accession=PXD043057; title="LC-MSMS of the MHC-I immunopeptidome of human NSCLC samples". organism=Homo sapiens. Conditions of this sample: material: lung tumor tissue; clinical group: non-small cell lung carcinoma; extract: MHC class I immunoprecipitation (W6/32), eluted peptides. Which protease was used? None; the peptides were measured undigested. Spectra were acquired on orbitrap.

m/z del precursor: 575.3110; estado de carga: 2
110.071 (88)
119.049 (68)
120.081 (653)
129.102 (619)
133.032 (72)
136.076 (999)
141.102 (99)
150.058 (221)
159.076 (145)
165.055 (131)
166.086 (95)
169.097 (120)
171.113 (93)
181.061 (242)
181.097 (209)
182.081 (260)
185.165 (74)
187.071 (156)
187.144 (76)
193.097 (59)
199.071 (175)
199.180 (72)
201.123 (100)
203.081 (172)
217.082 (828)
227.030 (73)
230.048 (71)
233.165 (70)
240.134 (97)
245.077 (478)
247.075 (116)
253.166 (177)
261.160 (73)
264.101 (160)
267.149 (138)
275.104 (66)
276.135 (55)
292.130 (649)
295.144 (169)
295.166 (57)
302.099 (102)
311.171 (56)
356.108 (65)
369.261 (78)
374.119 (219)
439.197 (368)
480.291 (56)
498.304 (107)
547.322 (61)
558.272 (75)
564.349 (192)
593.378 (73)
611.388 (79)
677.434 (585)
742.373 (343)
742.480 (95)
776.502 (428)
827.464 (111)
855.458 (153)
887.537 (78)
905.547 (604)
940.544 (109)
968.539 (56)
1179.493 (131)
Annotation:
182.08 → y1
295.17 → y2
564.35 → y4
677.43 → y5
776.50 → y6
905.55 → y7
245.08 → b2
374.12 → b3
742.37 → b6
855.46 → b7
968.54 → b8
547.32 → y4-NH3
887.54 → y7-H2O
356.11 → b3-H2O
217.08 → a2
827.46 → a7
940.54 → a8
369.26 → internal VLR
498.30 → internal EVLR
136.08 → immonium Y
Candidates:
1. DEEVLRLLY (99%)
Molecular formula: C52H84N12O17
Monoisotopic mass: 1148.6077 Da
Precursor mass error: -0.3 ppm
Share of listed intensity explained: 46%
Bonds covered: 7 of 8
Measured neutral mass: 1148.607 Da
Residues whose order the peaks leave open: D1-E2